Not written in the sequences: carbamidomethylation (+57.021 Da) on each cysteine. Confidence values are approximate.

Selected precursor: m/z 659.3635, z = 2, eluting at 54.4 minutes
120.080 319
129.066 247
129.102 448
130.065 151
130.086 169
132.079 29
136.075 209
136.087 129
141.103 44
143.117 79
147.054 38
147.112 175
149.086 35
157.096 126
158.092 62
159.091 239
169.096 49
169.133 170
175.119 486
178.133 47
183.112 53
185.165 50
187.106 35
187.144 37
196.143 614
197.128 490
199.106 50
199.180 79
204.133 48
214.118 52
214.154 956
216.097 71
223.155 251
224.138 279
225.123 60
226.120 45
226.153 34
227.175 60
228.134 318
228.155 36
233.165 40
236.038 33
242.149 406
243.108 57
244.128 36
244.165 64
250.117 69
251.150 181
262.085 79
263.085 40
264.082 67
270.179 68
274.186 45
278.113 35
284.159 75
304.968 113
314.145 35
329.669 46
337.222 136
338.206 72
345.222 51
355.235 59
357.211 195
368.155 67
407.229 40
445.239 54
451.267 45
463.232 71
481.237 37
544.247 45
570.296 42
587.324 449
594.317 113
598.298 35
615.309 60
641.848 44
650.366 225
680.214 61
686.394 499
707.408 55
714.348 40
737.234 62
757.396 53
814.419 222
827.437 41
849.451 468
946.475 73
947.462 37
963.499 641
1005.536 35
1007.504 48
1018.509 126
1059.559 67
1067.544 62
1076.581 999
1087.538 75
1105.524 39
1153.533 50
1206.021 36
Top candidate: QILNYVNQAVR
ID confidence: 0.99
Other contenders: none found
Formula: C58H96N18O17; Calculated mass: 1316.7201 Da; Explained intensity: 51%; Bond coverage: 8 of 10; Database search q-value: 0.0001; Protein match: Rho guanine nucleotide exchange factor 12 (Arhgef12, Q8R4H2); Position in protein: 969-979; Organism: Mus musculus; Residues whose order the peaks leave open: Q1-I2, N7-Q8
Ion assignments:
136.075,Imm-Y
158.092,y1-NH3
175.119,y1
199.180,int. IL-CO
214.118,int. VN
214.154,a2
224.138,b2-H2O
225.123,b2-NH3
227.175,int. IL
228.134,int. LN
242.149,b2
243.108,int. NQ
250.117,int. NY-CO
274.186,y2
278.113,int. NY
314.145,int. NQA
337.222,b3-H2O
338.206,b3-NH3
345.222,y3
355.235,b3
451.267,b4-H2O
570.296,y5-NH3
587.324,y5
615.309,b5-NH3
650.366,prec-H2O²⁺
686.394,y6
827.437,b7-H2O
849.451,y7
946.475,y8-NH3
963.499,y8
1059.559,y9-NH3
1076.581,y9

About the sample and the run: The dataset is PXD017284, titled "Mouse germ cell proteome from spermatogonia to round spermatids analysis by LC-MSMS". Derived from Mus musculus. The sample: material: male germ cells; fraction: fraction 5. Proteins were subjected to digestion with trypsin. Data were collected with HCD fragmentation on Q Exactive HF.